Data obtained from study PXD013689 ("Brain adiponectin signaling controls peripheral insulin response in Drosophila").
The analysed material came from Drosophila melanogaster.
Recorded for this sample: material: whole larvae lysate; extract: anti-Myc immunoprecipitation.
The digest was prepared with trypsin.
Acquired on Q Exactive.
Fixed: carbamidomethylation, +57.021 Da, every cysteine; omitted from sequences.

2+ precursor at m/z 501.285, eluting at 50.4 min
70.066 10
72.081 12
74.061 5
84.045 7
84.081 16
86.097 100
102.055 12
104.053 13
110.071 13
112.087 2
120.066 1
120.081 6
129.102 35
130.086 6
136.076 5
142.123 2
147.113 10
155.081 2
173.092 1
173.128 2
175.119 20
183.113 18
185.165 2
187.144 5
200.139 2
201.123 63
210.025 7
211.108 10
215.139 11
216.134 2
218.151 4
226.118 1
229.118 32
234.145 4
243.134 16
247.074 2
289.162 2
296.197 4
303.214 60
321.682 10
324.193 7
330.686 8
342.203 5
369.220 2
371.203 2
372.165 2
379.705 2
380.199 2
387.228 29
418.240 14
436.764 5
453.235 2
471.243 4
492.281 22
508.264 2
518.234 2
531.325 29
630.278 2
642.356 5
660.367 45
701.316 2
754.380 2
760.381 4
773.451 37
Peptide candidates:
- EVIEIDKR | almost certain, 99%
Mods: none; Chemical formula: C43H76N12O15; Theoretical neutral mass: 1000.5553 Da; Intensity explained: 75%; Precursor neutral mass: 1000.555 Da
Interpreted peaks:
* 86.10 = Imm-L/I
* 201.12 = a2
* 303.21 = y2
* 660.37 = y5
* 773.45 = y6
* 229.12 = b2
* 531.33 = y4
* 387.23 = y6++
* 492.28 = parent-H2O++
* 175.12 = y1
* 243.13 = internal IE
* 84.08 = Imm-K-NH3
* 418.24 = y3
* 72.08 = Imm-V
* 102.06 = a1
* 215.14 = internal IE-CO
* 211.11 = b2-H2O
* 321.68 = y5-H2O++
* 330.69 = y5++
* 324.19 = b3-H2O
* 84.05 = Imm-E-H2O
* 642.36 = y5-H2O
* 436.76 = y7++
* 342.20 = b3
* 471.24 = b4
* 112.09 = Imm-R-NH3
* 453.24 = b4-H2O